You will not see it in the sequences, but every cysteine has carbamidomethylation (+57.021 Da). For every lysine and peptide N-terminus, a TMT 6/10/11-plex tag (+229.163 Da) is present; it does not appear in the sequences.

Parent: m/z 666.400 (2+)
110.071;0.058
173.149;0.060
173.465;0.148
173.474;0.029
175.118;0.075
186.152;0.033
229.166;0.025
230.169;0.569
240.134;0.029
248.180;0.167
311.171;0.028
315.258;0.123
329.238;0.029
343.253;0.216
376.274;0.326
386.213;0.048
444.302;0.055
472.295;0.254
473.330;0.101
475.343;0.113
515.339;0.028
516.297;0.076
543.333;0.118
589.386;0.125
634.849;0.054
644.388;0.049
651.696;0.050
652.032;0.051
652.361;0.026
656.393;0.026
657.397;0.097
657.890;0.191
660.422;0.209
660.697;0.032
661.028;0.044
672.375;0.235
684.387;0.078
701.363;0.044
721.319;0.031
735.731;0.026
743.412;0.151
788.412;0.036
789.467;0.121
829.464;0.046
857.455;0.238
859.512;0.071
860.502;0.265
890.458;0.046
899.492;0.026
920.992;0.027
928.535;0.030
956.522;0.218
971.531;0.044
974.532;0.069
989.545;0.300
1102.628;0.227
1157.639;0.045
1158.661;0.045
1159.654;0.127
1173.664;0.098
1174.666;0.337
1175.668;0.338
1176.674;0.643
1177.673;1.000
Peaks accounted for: {"230.169": "cleaved tag", "315.258": "a_1", "343.253": "b_1", "376.274": "y_1", "444.302": "a_2", "472.295": "b_2", "475.343": "y_2", "515.339": "a_3", "543.333": "b_3", "589.386": "y_3", "657.397": "precursor-H2O^2+", "657.890": "precursor-NH3^2+", "660.422": "y_4", "672.375": "b_4", "743.412": "b_5", "789.467": "y_5", "829.464": "a_6", "857.455": "b_6", "860.502": "y_6", "956.522": "b_7", "971.531": "y_7-H2O", "989.545": "y_7"}
Assignment: LEAEANVK
Reliability: confident
Modified residues: only the fixed ones | Chemical formula: C53[13C]8H104N12[15N]2O18 | Monoisotopic mass: 1330.7862 Da | Backbone bonds with an ion: 7 of 7 | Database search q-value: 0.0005 | Protein match: Beta-mannosidase B (CTHT_0073870, G0SHY9) | Protein positions: 410-417 | Species: Chaetomium thermophilum | Precursor neutral mass: 1330.785 Da | Order taken from the database: none

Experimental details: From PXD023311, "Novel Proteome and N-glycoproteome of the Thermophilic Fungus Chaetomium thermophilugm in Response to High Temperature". Sampled organism(s): Thermochaetoides thermophila. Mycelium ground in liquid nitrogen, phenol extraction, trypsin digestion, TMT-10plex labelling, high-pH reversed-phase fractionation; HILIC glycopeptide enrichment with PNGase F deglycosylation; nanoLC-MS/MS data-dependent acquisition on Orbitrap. Conditions of this sample: strain: CGMCC 3.17990; material: mycelium; medium: CCM medium; time: 3 days growth; temperature: 30, 50 and 55 °C mixed in one TMT set; fraction: 11. The proteins were cleaved with trypsin. Instrument: Q Exactive Plus, HCD.